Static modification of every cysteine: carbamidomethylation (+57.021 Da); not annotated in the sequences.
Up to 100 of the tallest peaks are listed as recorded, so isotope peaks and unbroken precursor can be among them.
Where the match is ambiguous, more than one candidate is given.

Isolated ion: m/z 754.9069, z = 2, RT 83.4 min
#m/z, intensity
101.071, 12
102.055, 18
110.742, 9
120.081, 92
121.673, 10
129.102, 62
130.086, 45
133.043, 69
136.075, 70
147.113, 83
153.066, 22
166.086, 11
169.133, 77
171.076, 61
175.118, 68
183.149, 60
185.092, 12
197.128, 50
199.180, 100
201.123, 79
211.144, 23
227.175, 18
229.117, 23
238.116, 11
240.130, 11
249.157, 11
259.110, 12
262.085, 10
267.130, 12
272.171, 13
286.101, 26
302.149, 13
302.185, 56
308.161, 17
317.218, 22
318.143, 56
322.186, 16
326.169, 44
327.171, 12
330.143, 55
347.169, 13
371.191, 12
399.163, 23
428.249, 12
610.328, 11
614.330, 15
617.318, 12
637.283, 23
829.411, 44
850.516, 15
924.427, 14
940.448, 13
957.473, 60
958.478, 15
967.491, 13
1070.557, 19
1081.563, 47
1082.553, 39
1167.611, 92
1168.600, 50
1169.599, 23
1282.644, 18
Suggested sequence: LIDPLQNTYYLR - 0.99
Mods: none; Elemental formula: C70H109N17O20; Precursor mass error: -2.8 ppm; Explained intensity: 29%; Cleavages seen: 7 of 11; Taxon: Phaeodactylum tricornutum; Order not shown by the fragments: N7-T8, Y9-L11
Fragment annotation: a2 at 199.180, y9 at 1167.611, Y immonium at 136.075, y1 at 175.118, y7 at 957.473, y6 at 829.411, int. IDP at 326.169, y8 at 1070.557, y10 at 1282.644, b2 at 227.175, y4 at 614.330, y7 M+1 at 958.478, y7-17 at 940.448, Q immonium at 101.071, int. IDP M+1 at 327.171

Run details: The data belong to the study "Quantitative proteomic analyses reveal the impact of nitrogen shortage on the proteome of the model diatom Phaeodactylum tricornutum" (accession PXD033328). Sample source (organism): Phaeodactylum tricornutum. 20 µg protein stacked in NuPAGE gel, in-gel trypsin digestion, tip-based strong cation exchange into 4 fractions, C18 desalting; nanoLC (Reprosil C18, 140 min gradient) on Q Exactive HF, data-dependent MS/MS. Sample conditions: strain: Pt1 CCMP2561; material: cells; time: 7 days. Proteolysis: trypsin. Note that the data were acquired on Q Exactive HF with HCD fragmentation.